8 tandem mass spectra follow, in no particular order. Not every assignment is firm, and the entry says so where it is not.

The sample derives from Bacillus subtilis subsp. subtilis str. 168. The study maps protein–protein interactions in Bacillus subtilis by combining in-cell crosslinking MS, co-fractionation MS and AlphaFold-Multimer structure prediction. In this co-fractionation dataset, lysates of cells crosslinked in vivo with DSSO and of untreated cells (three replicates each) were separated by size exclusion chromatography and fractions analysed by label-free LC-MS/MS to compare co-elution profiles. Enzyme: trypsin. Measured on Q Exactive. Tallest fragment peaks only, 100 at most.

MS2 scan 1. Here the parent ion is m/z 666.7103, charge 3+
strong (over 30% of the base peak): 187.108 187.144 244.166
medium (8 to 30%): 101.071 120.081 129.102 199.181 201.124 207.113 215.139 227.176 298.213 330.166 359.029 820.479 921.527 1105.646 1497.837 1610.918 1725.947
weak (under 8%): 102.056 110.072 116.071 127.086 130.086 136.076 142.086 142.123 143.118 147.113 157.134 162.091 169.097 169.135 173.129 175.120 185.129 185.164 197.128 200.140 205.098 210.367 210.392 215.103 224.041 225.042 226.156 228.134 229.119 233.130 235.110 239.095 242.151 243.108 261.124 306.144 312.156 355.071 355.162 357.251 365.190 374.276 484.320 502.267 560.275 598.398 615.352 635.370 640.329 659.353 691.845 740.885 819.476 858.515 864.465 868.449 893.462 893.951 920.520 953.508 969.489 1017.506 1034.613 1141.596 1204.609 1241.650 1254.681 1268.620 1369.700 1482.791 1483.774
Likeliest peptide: no confident match

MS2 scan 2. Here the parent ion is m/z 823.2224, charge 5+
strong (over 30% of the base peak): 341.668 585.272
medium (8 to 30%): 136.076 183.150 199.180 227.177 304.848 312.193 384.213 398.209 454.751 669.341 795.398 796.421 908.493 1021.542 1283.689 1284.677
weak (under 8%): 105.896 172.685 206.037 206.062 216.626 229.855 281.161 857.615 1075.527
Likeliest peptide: ARGDANPILLIDEDDVTAGHAASVGRVDPIQLYYLMSR 0.60
Peak assignments:
- imm. Y, 136.076
- int IL-CO, 199.180
- int IL, 227.177
- b7(2+), 341.668
- b8(2+), 398.209
- b9(2+), 454.751
- b6, 585.272
- y5, 669.341
- b9, 908.493
- y10, 1283.689

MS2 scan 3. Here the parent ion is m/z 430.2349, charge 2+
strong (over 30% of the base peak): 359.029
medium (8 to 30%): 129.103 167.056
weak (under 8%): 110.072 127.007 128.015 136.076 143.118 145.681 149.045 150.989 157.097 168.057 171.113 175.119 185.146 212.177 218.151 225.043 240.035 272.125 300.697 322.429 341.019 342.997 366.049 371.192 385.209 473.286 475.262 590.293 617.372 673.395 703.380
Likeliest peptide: GVIDNSVR 0.70
Peak assignments:
- a2, 129.103
- b2, 157.097
- y1, 175.119
- b4, 385.209
- y4, 475.262
- y5, 590.293
- y6, 703.380

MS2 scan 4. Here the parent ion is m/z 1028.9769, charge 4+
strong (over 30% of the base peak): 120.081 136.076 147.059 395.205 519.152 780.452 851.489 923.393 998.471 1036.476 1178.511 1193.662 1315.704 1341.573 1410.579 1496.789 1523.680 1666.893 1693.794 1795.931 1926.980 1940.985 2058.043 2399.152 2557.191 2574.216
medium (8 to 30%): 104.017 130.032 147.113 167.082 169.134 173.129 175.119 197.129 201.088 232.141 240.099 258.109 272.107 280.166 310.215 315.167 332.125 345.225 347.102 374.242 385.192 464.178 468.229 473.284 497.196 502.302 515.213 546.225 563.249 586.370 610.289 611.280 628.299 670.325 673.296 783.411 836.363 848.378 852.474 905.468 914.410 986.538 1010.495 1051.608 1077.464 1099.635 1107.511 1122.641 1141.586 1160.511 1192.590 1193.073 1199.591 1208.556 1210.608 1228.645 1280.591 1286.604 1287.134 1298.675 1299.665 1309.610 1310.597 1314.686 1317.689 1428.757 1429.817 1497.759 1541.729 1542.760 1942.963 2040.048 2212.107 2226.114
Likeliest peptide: unassigned

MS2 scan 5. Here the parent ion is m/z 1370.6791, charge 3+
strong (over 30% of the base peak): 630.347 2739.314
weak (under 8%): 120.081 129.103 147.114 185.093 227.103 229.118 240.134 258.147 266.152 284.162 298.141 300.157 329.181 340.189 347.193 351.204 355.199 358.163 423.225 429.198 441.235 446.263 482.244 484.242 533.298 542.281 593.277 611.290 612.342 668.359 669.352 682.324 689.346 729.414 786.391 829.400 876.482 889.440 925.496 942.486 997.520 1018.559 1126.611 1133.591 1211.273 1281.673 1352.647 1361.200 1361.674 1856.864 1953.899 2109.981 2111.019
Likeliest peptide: no peptide assigned

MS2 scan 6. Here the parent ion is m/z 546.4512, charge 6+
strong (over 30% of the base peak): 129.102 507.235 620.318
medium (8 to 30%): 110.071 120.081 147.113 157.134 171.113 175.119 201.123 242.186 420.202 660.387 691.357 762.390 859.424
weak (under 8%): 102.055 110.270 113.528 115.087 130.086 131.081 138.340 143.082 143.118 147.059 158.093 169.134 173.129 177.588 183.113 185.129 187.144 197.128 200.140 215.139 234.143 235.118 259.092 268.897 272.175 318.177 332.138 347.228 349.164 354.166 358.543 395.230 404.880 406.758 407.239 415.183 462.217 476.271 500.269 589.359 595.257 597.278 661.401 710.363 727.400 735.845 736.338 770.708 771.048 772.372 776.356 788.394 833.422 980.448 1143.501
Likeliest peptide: LKEELNIPVMHDDQHGTAVVTLAAAISAC[+71.0371]R 0.90
From protein: NAD-dependent malic enzyme 1 (mleA, P54572)
Peak assignments:
- imm. E, 102.055
- imm. H, 110.071
- int AA-CO, 115.087
- int AA, 143.082
- int AV-CO, 143.118
- int LA-CO, 157.134
- y1-NH3, 158.093
- int PV-CO, 169.134
- int AV, 171.113
- int VT-CO, 173.129
- y1, 175.119
- int VT-H2O, 183.113
- int LA, 185.129
- int TL-CO, 187.144
- int PV, 197.128
- int VT, 201.123
- int TL, 215.139
- b2, 242.186
- int EE, 259.092
- y2-NH3, 332.138
- y2, 349.164
- y3, 420.202
- b4, 500.269
- y4, 507.235
- y5, 620.318
- y6, 691.357
- b12(2+), 710.363
- b6, 727.400
- y7, 762.390
- y8, 833.422

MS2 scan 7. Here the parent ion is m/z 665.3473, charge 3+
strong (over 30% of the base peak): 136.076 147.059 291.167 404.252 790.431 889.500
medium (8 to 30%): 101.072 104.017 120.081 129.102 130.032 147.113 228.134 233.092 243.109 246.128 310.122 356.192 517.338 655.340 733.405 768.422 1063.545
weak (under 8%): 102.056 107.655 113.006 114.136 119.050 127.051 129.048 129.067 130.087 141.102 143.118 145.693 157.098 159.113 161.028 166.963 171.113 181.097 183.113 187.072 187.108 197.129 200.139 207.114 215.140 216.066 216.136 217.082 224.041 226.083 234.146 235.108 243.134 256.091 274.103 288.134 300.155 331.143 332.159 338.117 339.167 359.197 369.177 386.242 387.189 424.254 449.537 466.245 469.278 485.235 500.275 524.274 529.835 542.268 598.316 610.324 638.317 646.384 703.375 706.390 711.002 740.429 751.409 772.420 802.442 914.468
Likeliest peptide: LNQIEGIYC[+71.0371]VGSEILGSK 0.90
From protein: Arginine decarboxylase (speA, P21885)
Peak assignments:
- imm. Q, 101.072
- imm. E, 102.056
- y1-H2O, 129.102
- y1-NH3, 130.087
- imm. Y, 136.076
- int GI-CO, 143.118
- y1, 147.113
- int VG, 157.098
- int GI, 171.113
- int EG, 187.072
- a2, 200.139
- int IE-CO, 215.140
- y2-H2O, 216.136
- int SE, 217.082
- b2, 228.134
- y2, 234.146
- int NQ, 243.109
- int IE, 243.134
- int GSE-H2O, 256.091
- int GSE, 274.103
- y3, 291.167
- int IEG, 300.155
- int YC[+71.0371]-CO, 310.122
- int C[+71.0371]VG, 331.143
- int YC[+71.0371], 338.117
- b3-NH3, 339.167
- b3, 356.192
- y4-H2O, 386.242
- int GSEI, 387.189
- y4, 404.252
- b4, 469.278
- int NQIE, 485.235
- y5, 517.338
- b5, 598.316
- b6-NH3, 638.317
- y6, 646.384
- b6, 655.340
- y7, 733.405
- a7, 740.429
- b7-NH3, 751.409
- b7, 768.422
- y8-H2O, 772.420
- y8, 790.431
- y9, 889.500
- b8-NH3, 914.468
- y10, 1063.545

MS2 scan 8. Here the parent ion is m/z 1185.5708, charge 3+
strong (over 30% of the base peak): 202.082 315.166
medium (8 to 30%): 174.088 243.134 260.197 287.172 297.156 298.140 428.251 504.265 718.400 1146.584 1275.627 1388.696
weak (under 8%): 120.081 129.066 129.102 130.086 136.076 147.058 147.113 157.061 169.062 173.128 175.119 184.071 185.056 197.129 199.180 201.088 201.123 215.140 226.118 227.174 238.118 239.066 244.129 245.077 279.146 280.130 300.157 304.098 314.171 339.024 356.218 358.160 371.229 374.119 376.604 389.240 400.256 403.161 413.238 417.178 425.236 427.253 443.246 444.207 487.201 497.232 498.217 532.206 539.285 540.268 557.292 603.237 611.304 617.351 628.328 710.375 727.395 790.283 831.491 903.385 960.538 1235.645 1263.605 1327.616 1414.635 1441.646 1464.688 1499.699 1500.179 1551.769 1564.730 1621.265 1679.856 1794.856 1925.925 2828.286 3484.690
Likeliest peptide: NSLIEAVC[+71.0371]ELDEELMDKYLEGEEITIDELK 0.90
From protein: Elongation factor G (fusA, P80868)
Peak assignments:
- y1-H2O, 129.102
- y1-NH3, 130.086
- imm. Y, 136.076
- y1, 147.113
- int SL-CO, 173.128
- a2, 174.088
- b2-H2O, 184.071
- b2-NH3, 185.056
- int IT-H2O, 197.129
- int LI-CO, 199.180
- int EA, 201.088
- int SL, 201.123
- b2, 202.082
- int IT, 215.140
- int LI, 227.174
- int IE, 243.134
- int DK, 244.129
- int DE, 245.077
- y2, 260.197
- a3, 287.172
- b3-H2O, 297.156
- b3-NH3, 298.140
- int EAV, 300.157
- int C[+71.0371]E, 304.098
- int IEA, 314.171
- b3, 315.166
- int LIE, 356.218
- int ELD, 358.160
- y3-H2O, 371.229
- int DEE, 374.119
- y3, 389.240
- a4, 400.256
- int VC[+71.0371]E, 403.161
- int IEAV, 413.238
- int C[+71.0371]EL, 417.178
- int LIEA, 427.253
- b4, 428.251
- int SLIE, 443.246
- int ELDE, 487.201
- y4, 504.265
- int C[+71.0371]ELD, 532.206
- b5-H2O, 539.285
- b5-NH3, 540.268
- b5, 557.292
- b6-NH3, 611.304
- y5, 617.351
- b6, 628.328
- b7-NH3, 710.375
- y6, 718.400
- b7, 727.395
- y7, 831.491
- y8, 960.538
- y10, 1146.584
- y11, 1275.627
- y22(2+), 1327.616
- y12, 1388.696
- y23(2+), 1414.635
- y25(2+), 1499.699
- y13, 1551.769
- y14, 1679.856
- y16, 1925.925
- y23, 2828.286